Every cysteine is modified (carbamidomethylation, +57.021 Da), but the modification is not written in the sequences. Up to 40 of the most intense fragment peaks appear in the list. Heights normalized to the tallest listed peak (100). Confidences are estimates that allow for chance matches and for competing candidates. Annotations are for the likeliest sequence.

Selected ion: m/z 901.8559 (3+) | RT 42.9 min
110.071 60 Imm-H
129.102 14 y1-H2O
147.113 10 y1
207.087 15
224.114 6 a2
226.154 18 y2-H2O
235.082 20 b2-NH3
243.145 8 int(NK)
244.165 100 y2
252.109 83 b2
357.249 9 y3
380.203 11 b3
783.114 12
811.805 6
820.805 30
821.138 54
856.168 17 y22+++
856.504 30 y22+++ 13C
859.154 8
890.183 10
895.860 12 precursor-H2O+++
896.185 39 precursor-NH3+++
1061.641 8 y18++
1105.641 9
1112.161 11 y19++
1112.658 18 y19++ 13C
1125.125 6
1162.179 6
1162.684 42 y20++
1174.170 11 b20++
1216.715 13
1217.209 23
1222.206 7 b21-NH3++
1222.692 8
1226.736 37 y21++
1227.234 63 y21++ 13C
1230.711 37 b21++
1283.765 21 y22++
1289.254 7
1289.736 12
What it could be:
#1 HNKTTAQVLIRFPMQRNLVVIPK	90%
Formula: C122H207N37O30S
Precursor mass error: -2.6 ppm
Share of listed intensity explained: 76%
Bond coverage: 8 of 22
Taxon: Homo sapiens
Measured neutral mass: 2702.546 Da
Order taken from the database: A6-V20

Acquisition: The specimen is from Homo sapiens. Peptides were produced with trypsin as the protease. Peptide fragmentation: HCD.